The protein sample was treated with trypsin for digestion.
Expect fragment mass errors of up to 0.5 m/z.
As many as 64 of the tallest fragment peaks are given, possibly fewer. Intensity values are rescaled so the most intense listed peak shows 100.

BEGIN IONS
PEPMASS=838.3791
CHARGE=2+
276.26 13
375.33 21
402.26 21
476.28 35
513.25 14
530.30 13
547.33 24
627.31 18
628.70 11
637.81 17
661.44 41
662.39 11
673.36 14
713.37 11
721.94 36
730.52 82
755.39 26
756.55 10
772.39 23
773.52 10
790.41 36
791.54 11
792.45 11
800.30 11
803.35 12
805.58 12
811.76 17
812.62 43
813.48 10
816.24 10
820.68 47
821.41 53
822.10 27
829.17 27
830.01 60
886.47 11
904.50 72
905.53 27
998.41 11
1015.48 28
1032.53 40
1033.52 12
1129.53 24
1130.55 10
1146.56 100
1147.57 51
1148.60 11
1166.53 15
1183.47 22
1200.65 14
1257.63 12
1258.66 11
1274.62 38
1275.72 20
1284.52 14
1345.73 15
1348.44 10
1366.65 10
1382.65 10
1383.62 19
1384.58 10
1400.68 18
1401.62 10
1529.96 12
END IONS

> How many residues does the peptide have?
The peptide is 15 residues long.

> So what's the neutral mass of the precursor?
1674.744 Da, the result of (m/z minus 1.00728) times 2.

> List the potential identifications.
{"SENAQNQNENATVEK": "99%"}

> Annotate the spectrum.
y2 276.26, y3 375.33, b4 402.26, y4 476.28, b5-NH3 513.25, b5 530.30, y5 547.33, b6-NH3 627.31, y11++ 637.81, y6 661.44, y6 M+1 662.39, y12++ 673.36, y13++ 730.52, b7-NH3 755.39, b7-NH3 M+1 756.55, b7 772.39, b7 M+1 773.52, y7 790.41, y7 M+1 791.54, b8 886.47, y8 904.50, y8 M+1 905.53, b9-NH3 998.41, b9 1015.48, y9 1032.53, y9 M+1 1033.52, b10 1129.53, b10 M+1 1130.55, y10 1146.56, y10 M+1 1147.57, b11-NH3 1183.47, b11 1200.65, y11-NH3 1257.63, y11-NH3 M+1 1258.66, y11 1274.62, y11 M+1 1275.72, b12-NH3 1284.52, y12 1345.73, b13-H2O 1382.65, b13-NH3 1383.62, b13-NH3 M+1 1384.58, b13 1400.68, b13 M+1 1401.62

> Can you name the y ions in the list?
y2, y3, y4, y5, y6, y7, y8, y9, y10, y11, y12 and y13.